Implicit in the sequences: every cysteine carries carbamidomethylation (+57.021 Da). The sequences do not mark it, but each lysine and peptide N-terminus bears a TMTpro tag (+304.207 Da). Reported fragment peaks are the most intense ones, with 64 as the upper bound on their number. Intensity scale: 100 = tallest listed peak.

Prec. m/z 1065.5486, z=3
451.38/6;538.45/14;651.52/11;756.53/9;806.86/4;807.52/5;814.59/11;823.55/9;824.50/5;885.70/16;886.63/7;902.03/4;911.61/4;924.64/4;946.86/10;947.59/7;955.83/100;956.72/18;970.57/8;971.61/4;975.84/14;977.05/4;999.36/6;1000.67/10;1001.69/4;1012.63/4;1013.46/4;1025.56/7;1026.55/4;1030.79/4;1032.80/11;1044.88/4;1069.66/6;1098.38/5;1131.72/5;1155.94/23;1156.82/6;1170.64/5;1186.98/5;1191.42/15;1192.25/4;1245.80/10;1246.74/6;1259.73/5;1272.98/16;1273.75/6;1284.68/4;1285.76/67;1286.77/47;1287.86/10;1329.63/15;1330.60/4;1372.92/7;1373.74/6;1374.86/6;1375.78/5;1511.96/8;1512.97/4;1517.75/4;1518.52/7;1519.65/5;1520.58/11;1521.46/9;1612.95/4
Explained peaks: y1 = 451.38 | y2 = 538.45 | y3 = 651.52 | y4 = 814.59 | y5 = 885.70 | y6 = 1000.67 | y7 = 1131.72 | y8 = 1245.80 | y9 = 1374.86 | y10 = 1511.96 | y10^2 = 756.53 | y11 = 1612.95 | y14^2 = 955.83 | b4 = 823.55 | b5 = 970.57 | b6 = 1069.66 | b7 = 1170.64 | b8 = 1285.76 | b14^2 = 975.84 | b15^2 = 1032.80 | b17^2 = 1155.94 | b18^2 = 1191.42 | b19^2 = 1272.98 | b20^2 = 1329.63 | b13-18^2 = 902.03 | b4 isotope = 824.50 | y5 isotope = 886.63 | b5 isotope = 971.61 | y6 isotope = 1001.69 | y8 isotope = 1246.74 | b8 isotope = 1286.77 | y9 isotope = 1375.78 | y10 isotope = 1512.97
Peptide: ELFEFVTDPSITHENMDAYLSK (confidence 99%)
Modified residues: only the fixed ones
Formula: C132[13C]14H222N28[15N]4O45S
Mass error: +3.2 ppm
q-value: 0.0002
From protein: Serine/threonine-protein kinase RIO1 (RIOK1, Q9BRS2)
Residues: 380-401
Taxon: Homo sapiens
Neutral mass: 3193.624 Da
Residues whose order the peaks leave open: E1-E4, P9-I11

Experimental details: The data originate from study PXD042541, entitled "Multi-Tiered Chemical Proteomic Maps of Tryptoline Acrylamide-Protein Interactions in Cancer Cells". Species of origin: Homo sapiens. Recorded for this sample: strain: Ramos; material: cells. The proteins underwent trypsin digestion. These are CID spectra. Fragment masses are of low resolution, good to about 0.5 m/z.